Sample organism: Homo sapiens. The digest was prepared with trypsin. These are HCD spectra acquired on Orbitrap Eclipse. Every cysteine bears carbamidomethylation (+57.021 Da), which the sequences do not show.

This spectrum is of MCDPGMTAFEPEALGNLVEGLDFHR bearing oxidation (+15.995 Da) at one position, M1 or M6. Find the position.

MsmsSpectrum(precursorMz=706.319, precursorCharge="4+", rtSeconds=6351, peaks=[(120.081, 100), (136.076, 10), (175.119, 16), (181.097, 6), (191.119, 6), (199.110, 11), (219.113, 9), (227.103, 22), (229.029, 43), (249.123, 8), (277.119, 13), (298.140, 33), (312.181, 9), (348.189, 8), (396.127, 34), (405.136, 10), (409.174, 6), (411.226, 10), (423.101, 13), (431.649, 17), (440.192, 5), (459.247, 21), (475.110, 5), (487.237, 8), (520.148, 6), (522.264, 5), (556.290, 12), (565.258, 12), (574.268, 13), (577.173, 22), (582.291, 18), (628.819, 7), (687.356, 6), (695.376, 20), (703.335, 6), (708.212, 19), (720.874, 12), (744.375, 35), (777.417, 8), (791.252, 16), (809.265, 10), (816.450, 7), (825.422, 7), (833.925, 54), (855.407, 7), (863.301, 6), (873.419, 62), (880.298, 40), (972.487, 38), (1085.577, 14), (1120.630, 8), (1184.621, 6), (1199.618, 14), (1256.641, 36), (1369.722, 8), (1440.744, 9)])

The evidence from b3 at 423.101, b4 at 520.148 and b5 at 577.173 fits M1 and not M6. The modification is on M1: M[Oxidation]CDPGMTAFEPEALGNLVEGLDFHR.

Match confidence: 99%
Labelled peaks: 175.12 is y1 +R, 312.18 is y2 +H, 459.25 is y3 +F, 574.27 is y4 +D, 687.36 is y5 +L, 744.38 is y6 +G, 873.42 is y7 +E, 972.49 is y8 +V, 1085.58 is y9 +L, 1199.62 is y10 +N, 1256.64 is y11 +G, 628.82 is y11++, 1369.72 is y12 +L, 1440.74 is y13 +A, 720.87 is y13++, 833.93 is y15++ +PE, 556.29 is y15+++, 423.10 is b3 +M[Oxidation]CD, 520.15 is b4 +P, 577.17 is b5 +G, 708.21 is b6 +M, 809.27 is b7 +T, 880.30 is b8 +A, 855.41 is y7-H2O, 825.42 is y15-NH3++, 791.25 is b7-H2O, 191.12 is int AF-CO, 219.11 is int AF, 227.10 is int EP, 249.12 is int FE-CO, 277.12 is int FE, 298.14 is int PEA, 411.23 is int PEAL, 582.29 is int PEALGN, 120.08 is imm(F)